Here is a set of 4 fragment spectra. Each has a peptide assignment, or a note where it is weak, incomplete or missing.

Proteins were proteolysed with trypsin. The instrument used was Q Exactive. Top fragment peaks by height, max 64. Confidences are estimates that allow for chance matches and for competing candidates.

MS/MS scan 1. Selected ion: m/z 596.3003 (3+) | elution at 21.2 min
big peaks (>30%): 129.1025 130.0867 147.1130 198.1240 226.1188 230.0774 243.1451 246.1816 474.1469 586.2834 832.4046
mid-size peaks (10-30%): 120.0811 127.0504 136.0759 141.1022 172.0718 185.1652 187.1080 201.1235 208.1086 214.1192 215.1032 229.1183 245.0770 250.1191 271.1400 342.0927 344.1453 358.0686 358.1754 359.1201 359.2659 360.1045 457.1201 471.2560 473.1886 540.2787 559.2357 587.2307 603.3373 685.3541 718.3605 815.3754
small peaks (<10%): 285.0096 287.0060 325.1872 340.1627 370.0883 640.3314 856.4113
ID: (+57.02)-GKDLDVNGVNDEDLVK (confidence 0.75) or other (confidence 0.25)
Fragment annotation: y1 147.1130 | y2 246.1816 | y3 359.2659 | y5 603.3373 | y6 718.3605 | y7 832.4046 | b2 243.1451 | b3 358.1754 | b4 471.2560 | b5 586.2834 | b6 685.3541 | b8 856.4113 | y1-H2O 129.1025 | y1-NH3 130.0867 | y7-NH3 815.3754 | b2-NH3 226.1188 | b3-H2O 340.1627 | int NG 172.0718 | int DV-CO 187.1080 | int DL-CO 201.1235 | int VN 214.1192 | int DV 215.1032 | int DL 229.1183 | int ND 230.0774 | int DE 245.0770 | int VNG 271.1400 | int DED-H2O 342.0927 | int DLD 344.1453 | int NDE 359.1201 | int DED 360.1045 | int DEDL 473.1886 | int NDED 474.1469

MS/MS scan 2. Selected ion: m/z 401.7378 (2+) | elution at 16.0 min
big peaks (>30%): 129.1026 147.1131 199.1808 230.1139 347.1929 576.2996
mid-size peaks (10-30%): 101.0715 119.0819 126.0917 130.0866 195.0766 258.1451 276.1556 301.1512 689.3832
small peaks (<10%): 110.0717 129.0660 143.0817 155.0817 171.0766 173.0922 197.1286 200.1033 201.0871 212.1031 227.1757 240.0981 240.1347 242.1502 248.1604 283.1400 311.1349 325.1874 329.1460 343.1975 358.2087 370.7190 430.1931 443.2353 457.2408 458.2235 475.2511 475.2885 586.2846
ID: LITQAEK (confidence 0.99)
Molecular formula: C35H63N9O12 | Error: +1.8 ppm
Fragment annotation: y1 147.1131 | y2 276.1556 | y3 347.1929 | y4 475.2511 | y5 576.2996 | y6 689.3832 | b2 227.1757 | y1-H2O 129.1026 | y1-NH3 130.0866 | y2-H2O 258.1451 | y4-H2O 457.2408 | y4-NH3 458.2235 | a2 199.1808 | int AE-CO 173.0922 | int QA 200.1033 | int AE 201.0871 | int TQ-H2O 212.1031 | int TQ 230.1139 | int TQA-H2O 283.1400 | int TQA 301.1512 | int QAE-H2O 311.1349 | int ITQ-H2O 325.1874 | int QAE 329.1460 | int ITQ 343.1975 | int TQAE 430.1931 | immonium Q 101.0715

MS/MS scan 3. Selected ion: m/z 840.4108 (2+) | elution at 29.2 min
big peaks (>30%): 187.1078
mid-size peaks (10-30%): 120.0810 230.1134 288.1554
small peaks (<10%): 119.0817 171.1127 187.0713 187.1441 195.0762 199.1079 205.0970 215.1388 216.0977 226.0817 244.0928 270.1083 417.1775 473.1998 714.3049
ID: TQNESTAIFGETITPA (confidence 0.90)
Molecular formula: C72H114N18O28 | Error: +1.2 ppm
Fragment annotation: y2 187.1078 | y3 288.1554 | b2 230.1134 | b4 473.1998 | b7-H2O 714.3049 | int TP-CO 171.1127 | int GE 187.0713 | int TI-CO 187.1441 | int TP 199.1079 | int FG 205.0970 | int TI 215.1388 | int NE-CO 216.0977 | int NE-H2O 226.0817 | int NE 244.0928 | immonium F 120.0810

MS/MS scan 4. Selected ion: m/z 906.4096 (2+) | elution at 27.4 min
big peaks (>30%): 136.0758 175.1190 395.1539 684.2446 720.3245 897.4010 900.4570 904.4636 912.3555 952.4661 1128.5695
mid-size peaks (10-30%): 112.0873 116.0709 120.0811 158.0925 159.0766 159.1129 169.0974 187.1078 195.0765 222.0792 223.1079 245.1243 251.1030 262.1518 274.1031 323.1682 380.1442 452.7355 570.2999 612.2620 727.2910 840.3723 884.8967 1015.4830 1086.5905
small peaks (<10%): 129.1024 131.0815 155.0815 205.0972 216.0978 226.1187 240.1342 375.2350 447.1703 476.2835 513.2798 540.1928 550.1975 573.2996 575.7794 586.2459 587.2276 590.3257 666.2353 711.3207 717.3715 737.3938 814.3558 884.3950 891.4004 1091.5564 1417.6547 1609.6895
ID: VSADSSDLDYFNTLSR, carrying a sodium ion in place of a proton (+21.982 Da) at an undetermined site (confidence 0.90)
Fragment annotation: y1 175.1190 | y2 262.1518 | y3 375.2350 | y4 476.2835 | y5 590.3257 | y6 737.3938 | y7 900.4570 | y8 1015.4830 | y9 1128.5695 | y12 1417.6547 | b2 187.1078 | b4 395.1539 | b7 684.2446 | b9 912.3555 | y1-NH3 158.0925 | y2-NH3 245.1243 | y5-NH3 573.2996 | b2-H2O 169.0974 | b3-H2O 240.1342 | b7-H2O 666.2353 | a2 159.1129 | parent-H2O^2 897.4010 | int SA-CO 131.0815 | int SA 159.0766 | int NT 216.0978 | immonium R-NH3 112.0873 | immonium F 120.0811 | immonium Y 136.0758